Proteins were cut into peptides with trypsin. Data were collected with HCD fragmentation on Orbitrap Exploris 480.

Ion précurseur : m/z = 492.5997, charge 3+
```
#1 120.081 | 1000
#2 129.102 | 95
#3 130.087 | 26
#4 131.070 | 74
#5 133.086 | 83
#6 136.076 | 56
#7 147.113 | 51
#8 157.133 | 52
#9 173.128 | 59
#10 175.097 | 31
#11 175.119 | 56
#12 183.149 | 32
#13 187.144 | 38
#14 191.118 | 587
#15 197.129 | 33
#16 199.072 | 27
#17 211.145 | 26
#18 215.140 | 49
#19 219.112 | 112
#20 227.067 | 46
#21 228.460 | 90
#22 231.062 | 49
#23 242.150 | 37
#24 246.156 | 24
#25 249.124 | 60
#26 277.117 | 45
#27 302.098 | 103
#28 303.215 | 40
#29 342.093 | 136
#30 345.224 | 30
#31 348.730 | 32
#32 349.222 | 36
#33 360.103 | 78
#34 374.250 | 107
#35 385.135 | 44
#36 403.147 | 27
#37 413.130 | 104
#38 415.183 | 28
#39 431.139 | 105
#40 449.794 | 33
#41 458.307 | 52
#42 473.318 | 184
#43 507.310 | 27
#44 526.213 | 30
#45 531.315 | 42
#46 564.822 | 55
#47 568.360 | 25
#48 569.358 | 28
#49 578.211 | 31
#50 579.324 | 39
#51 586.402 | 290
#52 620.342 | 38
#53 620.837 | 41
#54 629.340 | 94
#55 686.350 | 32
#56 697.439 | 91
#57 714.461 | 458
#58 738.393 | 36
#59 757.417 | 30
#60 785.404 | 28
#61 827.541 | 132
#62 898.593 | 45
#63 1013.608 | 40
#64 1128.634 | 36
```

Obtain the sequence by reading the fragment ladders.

Precursor: m/z 492.5997; charge: 3+; neutral mass: 1474.777 Da.

Here is the y series, read from the C-terminus and starting from water plus a proton (19.018):
y1 147.113: +128.095 = K
y2 303.215: +156.102 = R
y3 374.250: +71.035 = A
y4 473.318: +99.068 = V
y5 586.402: +113.084 = L/I
y6 714.461: +128.059 = Q
y7 827.541: +113.080 = L/I
y? 1013.608: +186.067 = possibly W, or A + D, or E + G (order not shown)
y? 1128.634: +115.026 = D
Mass difference, last y ion to MH+: 347.15 = an unresolved gap

b-ion series, N-terminus onward, starting at 1.007 (a proton):
b2 219.112: +218.105 = possibly A + F (order not shown)
b? 578.211: +359.099 = an unresolved gap

From b 219.112, y 1128.634 and the neutral mass: 129.05 = E
From b 578.211, y 1013.608 and the neutral mass: 115.03 = D
From b 578.211, y 827.541 and the neutral mass: 71.04 = A

That gives [218.105 Da]EDDALQLVARK; these steps do not settle the rest. Read L as L or I.

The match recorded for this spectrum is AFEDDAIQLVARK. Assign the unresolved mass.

- AF: calculated 218.106, observed 218.105
The whole peptide comes to 1474.778 Da, against 1474.777 measured.

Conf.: confident
Annotation: y1 = 147.11; y2 = 303.22; y3 = 374.25; y4 = 473.32; y5 = 586.40; y6 = 714.46; y7 = 827.54; y8^2 = 449.79; y9 = 1013.61; y9^2 = 507.31; y10 = 1128.63; y10^2 = 564.82; y11^2 = 629.34; b2 = 219.11; b5 = 578.21; y1-H2O = 129.10; y1-NH3 = 130.09; y6-NH3 = 697.44; y6-NH3^2 = 349.22; y11-H2O^2 = 620.34; a2 = 191.12; precursor^2 = 738.39; int DD = 231.06; int IQ = 242.15; int FE-CO = 249.12; int FE = 277.12; int DDA = 302.10; int EDD-H2O = 342.09; int EDD = 360.10; int DDAI = 415.18; int EDDA = 431.14; Imm-F = 120.08